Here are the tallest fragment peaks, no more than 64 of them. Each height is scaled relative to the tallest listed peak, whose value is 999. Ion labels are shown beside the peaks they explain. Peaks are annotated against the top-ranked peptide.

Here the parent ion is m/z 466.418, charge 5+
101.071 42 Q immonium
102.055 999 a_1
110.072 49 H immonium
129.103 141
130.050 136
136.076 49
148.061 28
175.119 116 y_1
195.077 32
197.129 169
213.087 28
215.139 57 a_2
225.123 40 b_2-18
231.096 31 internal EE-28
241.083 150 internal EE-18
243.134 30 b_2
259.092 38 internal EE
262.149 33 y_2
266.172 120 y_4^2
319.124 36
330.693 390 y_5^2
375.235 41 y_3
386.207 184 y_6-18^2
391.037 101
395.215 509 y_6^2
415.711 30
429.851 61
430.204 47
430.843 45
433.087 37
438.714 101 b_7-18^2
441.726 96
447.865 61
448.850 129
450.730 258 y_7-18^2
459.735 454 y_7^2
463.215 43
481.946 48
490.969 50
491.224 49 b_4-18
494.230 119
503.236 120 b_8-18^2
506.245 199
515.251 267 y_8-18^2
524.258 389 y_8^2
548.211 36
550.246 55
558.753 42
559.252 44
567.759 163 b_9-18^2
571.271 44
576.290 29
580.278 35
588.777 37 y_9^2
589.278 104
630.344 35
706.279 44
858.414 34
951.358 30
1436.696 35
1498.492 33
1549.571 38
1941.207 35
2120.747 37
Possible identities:
* ELEHKQEEEEEEEERLSR | 0.99
PTMs: none
Chemical formula: C94H150N28O41
Cleavages seen: 10 of 17
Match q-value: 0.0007
Species: Mus musculus
Precursor neutral mass: 2327.054 Da

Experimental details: Species of origin: Mus musculus. Sample details: material: cerebrospinal fluid; time: adult. Digestion: trypsin. The instrument in this experiment was Q Exactive; ions were fragmented by HCD.